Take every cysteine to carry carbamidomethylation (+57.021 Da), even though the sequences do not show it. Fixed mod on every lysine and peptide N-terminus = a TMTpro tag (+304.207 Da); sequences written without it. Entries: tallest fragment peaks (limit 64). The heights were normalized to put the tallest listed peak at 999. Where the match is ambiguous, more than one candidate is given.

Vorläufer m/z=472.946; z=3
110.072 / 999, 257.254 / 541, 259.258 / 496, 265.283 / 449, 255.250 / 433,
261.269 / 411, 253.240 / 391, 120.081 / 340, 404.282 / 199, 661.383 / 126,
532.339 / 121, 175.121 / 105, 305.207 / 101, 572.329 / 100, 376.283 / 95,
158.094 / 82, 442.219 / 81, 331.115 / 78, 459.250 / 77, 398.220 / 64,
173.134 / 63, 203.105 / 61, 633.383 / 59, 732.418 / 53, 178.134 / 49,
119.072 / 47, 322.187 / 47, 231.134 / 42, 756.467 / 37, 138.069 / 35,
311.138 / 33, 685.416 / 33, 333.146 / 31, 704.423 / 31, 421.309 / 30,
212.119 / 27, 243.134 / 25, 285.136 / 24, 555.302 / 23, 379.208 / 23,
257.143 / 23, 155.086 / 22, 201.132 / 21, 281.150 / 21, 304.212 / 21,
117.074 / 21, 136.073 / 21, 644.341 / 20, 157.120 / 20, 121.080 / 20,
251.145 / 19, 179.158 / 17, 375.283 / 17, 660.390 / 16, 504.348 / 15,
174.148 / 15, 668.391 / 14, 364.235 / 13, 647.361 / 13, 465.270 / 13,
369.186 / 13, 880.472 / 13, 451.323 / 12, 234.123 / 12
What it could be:
- VQEAIIHFR (99%)
Theoretical neutral mass: 1415.8210 Da
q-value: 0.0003
Precursor neutral mass: 1415.816 Da
Order not fixed by the main ion series: none
Interpreted peaks: 110.07 -> imm. H, 120.08 -> imm. F, 158.09 -> y1-NH3, 175.12 -> y1, 322.19 -> y2, 364.24 -> int. IIH, 376.28 -> a1, 398.22 -> int. IHF, 404.28 -> b1, 442.22 -> y3-NH3, 459.25 -> y3, 504.35 -> a2, 532.34 -> b2, 555.30 -> y4-NH3, 572.33 -> y4, 633.38 -> a3, 661.38 -> b3, 668.39 -> y5-NH3, 685.42 -> y5, 704.42 -> a4, 732.42 -> b4

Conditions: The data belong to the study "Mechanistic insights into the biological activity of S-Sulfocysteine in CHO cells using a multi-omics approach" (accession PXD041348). The material is from Cricetulus griseus. Sample conditions: run type: fraction series; strain: CHO-K1 GS; material: cells; extract: tryptic peptides, high pH reversed-phase fraction; fraction: fraction 3. The proteins were cleaved with trypsin. Note that the instrument was timsTOF Pro.